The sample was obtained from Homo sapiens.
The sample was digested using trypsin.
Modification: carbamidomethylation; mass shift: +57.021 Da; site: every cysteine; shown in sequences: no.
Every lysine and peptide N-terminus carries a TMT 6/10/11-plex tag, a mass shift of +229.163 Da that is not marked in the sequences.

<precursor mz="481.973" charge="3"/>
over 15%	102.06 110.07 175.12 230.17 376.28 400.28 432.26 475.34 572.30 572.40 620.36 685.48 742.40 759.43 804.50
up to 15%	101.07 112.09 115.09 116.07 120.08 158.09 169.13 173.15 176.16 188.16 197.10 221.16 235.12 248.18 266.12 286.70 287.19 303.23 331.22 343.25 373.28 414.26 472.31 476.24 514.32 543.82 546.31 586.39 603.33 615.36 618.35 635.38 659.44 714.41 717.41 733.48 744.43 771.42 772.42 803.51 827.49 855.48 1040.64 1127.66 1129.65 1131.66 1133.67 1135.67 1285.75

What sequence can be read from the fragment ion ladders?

A precursor at m/z 481.973 with charge 3+ means a neutral mass of 1442.897 Da.

Beginning at water plus a proton (19.018), read the y ions from the C-terminus:
y1 376.28: +357.26 = K(+229.16)
y2 475.34: +99.06 = V
y3 572.40: +97.06 = P
y4 685.48: +113.08 = L/I
From: last y ion; to: whole peptide (MH+); difference: 758.42 = a gap, not read here

With a proton (1.007) as the starting point, the b ladder from the N-terminus reads:
b1 331.22: +330.21 = T with the terminal +229.16
b2 432.26: +101.04 = T
b3 546.31: +114.05 = N
b4 603.33: +57.02 = G
b5 759.43: +156.10 = R

The matched peptide is TTNGRLPVK, calculated mass 1442.897 Da. The masses do not tell L from I, so that choice is not read from the ladders.

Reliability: firm
Peak assignments: 112.09 R-NH3 immonium | 230.17 tag ion | 286.70 y3²⁺ | 303.23 a1 | 331.22 b1 | 376.28 y1 | 414.26 b2-H2O | 432.26 b2 | 475.34 y2 | 546.31 b3 | 572.40 y3 | 603.33 b4 | 685.48 y4 | 742.40 b5-NH3 | 759.43 b5 | 855.48 b6-NH3